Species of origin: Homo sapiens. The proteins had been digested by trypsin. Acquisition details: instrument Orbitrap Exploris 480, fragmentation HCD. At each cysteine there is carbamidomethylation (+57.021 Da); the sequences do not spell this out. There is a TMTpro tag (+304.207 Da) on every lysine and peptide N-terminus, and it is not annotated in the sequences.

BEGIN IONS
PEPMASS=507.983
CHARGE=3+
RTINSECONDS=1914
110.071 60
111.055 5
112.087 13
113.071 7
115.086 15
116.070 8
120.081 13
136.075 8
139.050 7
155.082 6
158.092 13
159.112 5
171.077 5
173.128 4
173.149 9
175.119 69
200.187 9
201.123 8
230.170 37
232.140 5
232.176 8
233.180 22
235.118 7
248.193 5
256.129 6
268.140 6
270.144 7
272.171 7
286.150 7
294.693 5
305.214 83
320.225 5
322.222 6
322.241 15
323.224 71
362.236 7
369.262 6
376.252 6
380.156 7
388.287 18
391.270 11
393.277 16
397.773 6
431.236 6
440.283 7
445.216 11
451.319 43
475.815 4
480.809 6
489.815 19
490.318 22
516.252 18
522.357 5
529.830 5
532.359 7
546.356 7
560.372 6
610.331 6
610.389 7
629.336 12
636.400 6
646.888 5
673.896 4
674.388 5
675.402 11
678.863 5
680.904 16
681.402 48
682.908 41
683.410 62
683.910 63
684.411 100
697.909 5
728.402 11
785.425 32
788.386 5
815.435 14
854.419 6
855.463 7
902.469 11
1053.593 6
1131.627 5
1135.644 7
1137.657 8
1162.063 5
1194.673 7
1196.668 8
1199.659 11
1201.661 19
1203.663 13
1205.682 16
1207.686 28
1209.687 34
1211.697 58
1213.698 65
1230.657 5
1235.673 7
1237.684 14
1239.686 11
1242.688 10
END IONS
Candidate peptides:
#1 KGPSLQQR - fairly high, 90%
Mods: only the fixed ones | Theoretical neutral mass: 1520.9284 Da | Share of listed intensity explained: 19% | Bond coverage: 6 of 7 | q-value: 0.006 | Protein match: Uveal autoantigen with coiled-coil domains and ankyrin repeats (UACA, Q9BZF9) | Observed mass: 1520.927 Da | Order taken from the database: P3-S4
Ions assigned:
Imm-R-NH3	112.09
y_1-NH3	158.09
y_1	175.12
y_2-NH3	286.15
whole tag	305.21
b_1^2	369.26
b_2^2	397.77
y_3	431.24
b_4-H2O^2	480.81
b_4^2	489.82
b_4^2+i	490.32
b_5^2	546.36
b_6^2	610.39
y_6	728.40
y_7	785.43